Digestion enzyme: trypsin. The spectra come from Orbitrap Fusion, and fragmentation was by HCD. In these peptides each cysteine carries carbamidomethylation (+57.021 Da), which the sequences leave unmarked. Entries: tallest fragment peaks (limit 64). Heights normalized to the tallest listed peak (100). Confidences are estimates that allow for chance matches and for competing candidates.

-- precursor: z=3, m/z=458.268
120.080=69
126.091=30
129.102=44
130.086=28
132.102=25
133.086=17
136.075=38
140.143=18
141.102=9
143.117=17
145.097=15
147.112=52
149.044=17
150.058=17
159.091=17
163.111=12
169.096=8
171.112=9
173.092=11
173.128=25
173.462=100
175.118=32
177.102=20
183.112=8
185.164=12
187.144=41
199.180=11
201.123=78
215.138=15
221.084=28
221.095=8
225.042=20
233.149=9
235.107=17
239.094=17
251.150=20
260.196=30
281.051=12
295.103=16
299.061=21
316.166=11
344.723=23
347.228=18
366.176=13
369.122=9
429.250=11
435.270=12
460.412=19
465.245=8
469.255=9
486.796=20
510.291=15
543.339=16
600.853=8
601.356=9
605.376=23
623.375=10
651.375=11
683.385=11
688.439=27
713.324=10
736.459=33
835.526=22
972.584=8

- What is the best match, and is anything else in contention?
  ATDLHVLLYSLK
Confidence: very high

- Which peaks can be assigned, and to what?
  * 147.112 = y1
* 129.102 = y1-H2O
* 136.075 = imm(Y)
* 736.459 = y6
* 260.196 = y2
* 130.086 = y1-NH3
* 835.526 = y7
* 486.796 = y8 2+
* 347.228 = y3
* 543.339 = y9 2+
* 510.291 = y4
* 145.097 = a2
* 366.176 = int DLH
* 651.375 = y11 2+
* 173.092 = b2
* 623.375 = y5
* 601.356 = y10 2+ M+1
* 465.245 = int DLHV
* 972.584 = y8
* 600.853 = y10 2+

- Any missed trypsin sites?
  Zero missed sites.

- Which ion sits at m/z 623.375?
  The peak at m/z 623.375 is assigned to y5, which represents the last 5 residues (LYSLK), charge 1+.